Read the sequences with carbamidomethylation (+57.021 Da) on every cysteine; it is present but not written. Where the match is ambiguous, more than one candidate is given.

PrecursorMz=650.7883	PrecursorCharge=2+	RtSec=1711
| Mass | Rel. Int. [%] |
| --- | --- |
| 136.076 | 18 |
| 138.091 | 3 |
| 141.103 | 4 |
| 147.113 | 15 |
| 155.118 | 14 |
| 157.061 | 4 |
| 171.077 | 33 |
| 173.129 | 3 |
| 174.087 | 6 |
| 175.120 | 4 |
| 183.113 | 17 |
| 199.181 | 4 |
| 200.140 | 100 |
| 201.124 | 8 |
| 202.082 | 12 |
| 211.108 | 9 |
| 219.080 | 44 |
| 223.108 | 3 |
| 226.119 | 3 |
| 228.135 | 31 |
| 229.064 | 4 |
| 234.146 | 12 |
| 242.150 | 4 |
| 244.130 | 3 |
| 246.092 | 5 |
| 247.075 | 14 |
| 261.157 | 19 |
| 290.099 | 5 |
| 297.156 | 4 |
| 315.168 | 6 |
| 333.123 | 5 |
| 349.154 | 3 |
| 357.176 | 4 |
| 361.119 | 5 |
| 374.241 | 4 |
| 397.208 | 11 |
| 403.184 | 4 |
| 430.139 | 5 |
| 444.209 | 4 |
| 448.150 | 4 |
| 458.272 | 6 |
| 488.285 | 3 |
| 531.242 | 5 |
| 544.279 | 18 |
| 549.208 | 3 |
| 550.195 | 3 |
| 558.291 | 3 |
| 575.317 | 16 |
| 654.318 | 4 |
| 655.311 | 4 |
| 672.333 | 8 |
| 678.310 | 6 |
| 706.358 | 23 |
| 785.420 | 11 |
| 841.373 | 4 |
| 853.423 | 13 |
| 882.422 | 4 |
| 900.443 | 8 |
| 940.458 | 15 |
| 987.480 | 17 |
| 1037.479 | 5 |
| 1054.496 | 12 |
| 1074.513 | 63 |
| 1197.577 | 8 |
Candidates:
1. DMNSFMSNINK 99%
Elemental formula: C53H85N15O19S2 | Monoisotopic mass: 1299.5588 Da | Precursor mass error: +2.5 ppm | Matched intensity: 30% | Cleavages seen: 9 of 10 | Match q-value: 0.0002 | Precursor neutral mass: 1299.562 Da
Interpreted peaks: 147.113 y1+ | 219.080 a2+ | 229.064 b2-H2O+ | 244.130 y2-NH3+ | 247.075 b2+ | 261.157 y2+ | 333.123 a3+ | 349.154 int(NSF) | 361.119 b3+ | 374.241 y3+ | 430.139 b4-H2O+ | 448.150 b4+ | 488.285 y4+ | 558.291 y5-NH3+ | 575.317 y5+ | 706.358 y6+ | 853.423 y7+ | 940.458 y8+ | 1037.479 y9-NH3+ | 1054.496 y9+
Likely co-fragmented peptide: NLSSDLQFYSK/2 at m/z 651.32, with 228.135 b2+ | 234.146 y2+ | 315.168 b3+ | 397.208 y3+ | 544.279 y4+ | 672.333 y5+ | 785.420 y6+ | 900.443 y7+ | 987.480 y8+ | 1074.513 y9+

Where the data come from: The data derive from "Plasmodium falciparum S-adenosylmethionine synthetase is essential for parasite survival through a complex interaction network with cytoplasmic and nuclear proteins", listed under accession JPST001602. The sample: organism: Plasmodium falciparum; strain: NF54; extract: streptavidin pull-down of biotinylated proteins; method: nanoLC-MS/MS Orbitrap Exploris 480 DDA positive mode. The enzyme used for digestion was trypsin. The technique used to fragment the peptides was HCD.